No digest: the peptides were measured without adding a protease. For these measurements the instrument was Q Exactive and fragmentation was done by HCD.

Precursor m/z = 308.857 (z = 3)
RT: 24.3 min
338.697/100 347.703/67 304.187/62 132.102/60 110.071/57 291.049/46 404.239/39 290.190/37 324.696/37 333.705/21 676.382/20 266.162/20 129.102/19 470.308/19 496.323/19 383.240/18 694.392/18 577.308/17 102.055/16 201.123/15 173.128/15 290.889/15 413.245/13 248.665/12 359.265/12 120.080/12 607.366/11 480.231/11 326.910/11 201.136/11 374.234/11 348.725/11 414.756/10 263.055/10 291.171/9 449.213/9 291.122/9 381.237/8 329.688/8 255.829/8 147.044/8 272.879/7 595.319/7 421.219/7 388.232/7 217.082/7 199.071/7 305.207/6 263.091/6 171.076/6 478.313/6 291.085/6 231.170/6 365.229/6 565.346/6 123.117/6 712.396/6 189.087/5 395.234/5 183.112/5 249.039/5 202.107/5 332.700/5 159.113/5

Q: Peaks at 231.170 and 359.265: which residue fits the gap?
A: That is a gap of 128.095, so it matches lysine (K) (residue mass 128.095).

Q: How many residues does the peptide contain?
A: Residue count: 8.

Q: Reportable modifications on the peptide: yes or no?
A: The answer is no.

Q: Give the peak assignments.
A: {"y1 +L": 132.10, "y2 +V": 231.17, "y3 +K": 359.27, "y4 +H": 496.32, "y4^2": 248.67, "y5^2 +L": 305.21, "y6^2 +S": 348.73, "y7^2 +E": 413.25, "b6": 694.39, "y4-18": 478.31, "y7-18^2": 404.24, "b6-18": 676.38, "a2": 201.12, "internal ES-28": 189.09, "internal ES-18": 199.07, "internal ES": 217.08, "internal HK": 266.16, "internal HKV": 365.23, "Imm-E": 102.06, "Imm-H": 110.07}

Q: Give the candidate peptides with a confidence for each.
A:
* VESLHKVL [strong]

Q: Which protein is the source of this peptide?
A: Nucleoporin p54 (NUP54, Q7Z3B4), residues 210 to 217.

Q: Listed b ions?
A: b6.

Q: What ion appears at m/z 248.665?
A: Peak at m/z 248.665, assigned y4^2: the last 4 residues (HKVL), charge 2+.